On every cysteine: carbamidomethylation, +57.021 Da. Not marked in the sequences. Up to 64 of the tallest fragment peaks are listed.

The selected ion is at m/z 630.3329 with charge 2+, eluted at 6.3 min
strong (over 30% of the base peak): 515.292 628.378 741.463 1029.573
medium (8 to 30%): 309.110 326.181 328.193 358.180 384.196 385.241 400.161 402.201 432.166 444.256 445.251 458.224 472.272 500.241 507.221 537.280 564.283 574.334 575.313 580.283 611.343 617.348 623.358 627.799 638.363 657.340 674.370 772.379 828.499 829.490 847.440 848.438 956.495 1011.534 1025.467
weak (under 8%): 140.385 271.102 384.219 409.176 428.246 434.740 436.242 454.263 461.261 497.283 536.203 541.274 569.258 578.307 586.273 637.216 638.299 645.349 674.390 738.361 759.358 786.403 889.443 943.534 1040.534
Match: TESNSLLATPAR
Estimated probability: 0.99
Mods: none; Monoisotopic mass: 1258.6517 Da; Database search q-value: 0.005; Precursor neutral mass: 1258.651 Da; Termini: one end was not made by the enzyme; Order taken from the database: T1-E2, S3-N4, T9-R12
Ion assignments: 326.181 y3-NH3, 402.201 internal-SNSL, 432.166 b4, 444.256 y4, 497.283 y5-H2O, 515.292 y5, 611.343 y6-NH3, 628.378 y6, 741.463 y7, 828.499 y8, 1029.573 y10

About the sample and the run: The origin of the sample is Saccharomyces cerevisiae. Sample conditions: genotype: wild type; method: TiO2 phospho enrichment, timsTOF Flex ddaPASEF. Peptides were generated by digestion with trypsin.